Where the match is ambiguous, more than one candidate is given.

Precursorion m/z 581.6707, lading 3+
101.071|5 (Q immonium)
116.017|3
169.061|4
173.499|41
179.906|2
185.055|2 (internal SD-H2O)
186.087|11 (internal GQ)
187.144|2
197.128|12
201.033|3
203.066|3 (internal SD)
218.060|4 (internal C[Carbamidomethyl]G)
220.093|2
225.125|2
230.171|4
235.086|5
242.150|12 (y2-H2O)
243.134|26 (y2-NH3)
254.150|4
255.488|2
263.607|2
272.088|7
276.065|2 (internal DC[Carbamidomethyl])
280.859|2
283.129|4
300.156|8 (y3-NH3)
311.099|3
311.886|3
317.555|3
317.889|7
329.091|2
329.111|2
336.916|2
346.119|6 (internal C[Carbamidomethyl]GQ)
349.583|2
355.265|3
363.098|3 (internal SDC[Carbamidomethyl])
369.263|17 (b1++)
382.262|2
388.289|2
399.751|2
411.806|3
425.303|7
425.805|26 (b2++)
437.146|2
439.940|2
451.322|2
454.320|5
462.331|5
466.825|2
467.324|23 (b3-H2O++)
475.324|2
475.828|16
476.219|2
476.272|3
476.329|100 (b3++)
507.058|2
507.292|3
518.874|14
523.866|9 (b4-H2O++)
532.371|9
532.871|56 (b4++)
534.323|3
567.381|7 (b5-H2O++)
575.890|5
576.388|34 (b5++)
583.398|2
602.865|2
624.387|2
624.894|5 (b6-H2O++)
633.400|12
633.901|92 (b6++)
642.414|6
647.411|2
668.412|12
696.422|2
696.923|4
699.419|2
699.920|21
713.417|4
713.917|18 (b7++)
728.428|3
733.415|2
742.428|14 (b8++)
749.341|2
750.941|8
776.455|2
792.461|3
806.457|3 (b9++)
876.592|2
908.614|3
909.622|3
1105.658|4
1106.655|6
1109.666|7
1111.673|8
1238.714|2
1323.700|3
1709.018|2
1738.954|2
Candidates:
* [TMTpro]-K[TMTpro]ITISDC[Carbamidomethyl]GQL (secure)
Precursor mass error: +0.5 ppm
Matched intensity: 58%
Cleavages seen: 9 of 9
Source protein: Peptidyl-prolyl cis-trans isomerase A (Ppia, P17742)
Neutral mass: 1741.990 Da

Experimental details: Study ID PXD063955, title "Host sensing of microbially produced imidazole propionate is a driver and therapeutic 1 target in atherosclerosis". Derived from Mus musculus. Digestion: trypsin. Note that the data were acquired on Orbitrap Fusion with HCD fragmentation.